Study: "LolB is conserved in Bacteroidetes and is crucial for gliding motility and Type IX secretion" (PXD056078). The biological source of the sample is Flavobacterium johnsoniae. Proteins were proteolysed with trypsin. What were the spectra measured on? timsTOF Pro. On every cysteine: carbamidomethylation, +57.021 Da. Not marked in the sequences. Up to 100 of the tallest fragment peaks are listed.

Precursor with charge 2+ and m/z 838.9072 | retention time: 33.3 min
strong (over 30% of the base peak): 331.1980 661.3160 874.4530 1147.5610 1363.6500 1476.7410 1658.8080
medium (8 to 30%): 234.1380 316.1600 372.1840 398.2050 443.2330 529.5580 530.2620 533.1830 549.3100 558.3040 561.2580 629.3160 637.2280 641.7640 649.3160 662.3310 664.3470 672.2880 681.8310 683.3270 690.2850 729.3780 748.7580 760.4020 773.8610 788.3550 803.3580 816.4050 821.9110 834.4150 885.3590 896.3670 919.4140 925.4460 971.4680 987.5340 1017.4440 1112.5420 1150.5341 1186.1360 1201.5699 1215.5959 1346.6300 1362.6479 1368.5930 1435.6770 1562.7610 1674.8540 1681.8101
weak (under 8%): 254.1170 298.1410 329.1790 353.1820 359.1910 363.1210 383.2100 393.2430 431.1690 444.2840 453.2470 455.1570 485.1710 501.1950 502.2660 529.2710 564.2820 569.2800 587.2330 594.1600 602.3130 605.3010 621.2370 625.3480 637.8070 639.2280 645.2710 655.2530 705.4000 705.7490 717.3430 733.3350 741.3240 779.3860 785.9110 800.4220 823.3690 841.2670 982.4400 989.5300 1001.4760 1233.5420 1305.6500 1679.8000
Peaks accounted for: y3 (331.20), y4 (444.28), y7 (760.40), y8 (874.45), y9 (987.53), y10 (1147.56), y12 (1305.65), y13 (1362.65), y13++ (681.83), y15 (1562.76), b4 (372.18), b6 (530.26), b7 (690.29), b8 (803.36), b12 (1233.54), b13 (1346.63), y14-H2O++ (729.38), b3-NH3 (298.14), b7-H2O (672.29), a6 (502.27), NVGC internal (431.17)
Sequence: NSLGGTCLNVGCIPSK, 0.99
Mods: only the fixed ones
Error: -1.4 ppm
Matched intensity: 30%
Bonds covered: 9 of 15
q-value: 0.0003
Order taken from the database: S2-L3, G5-T6, V10-C12, P14-K16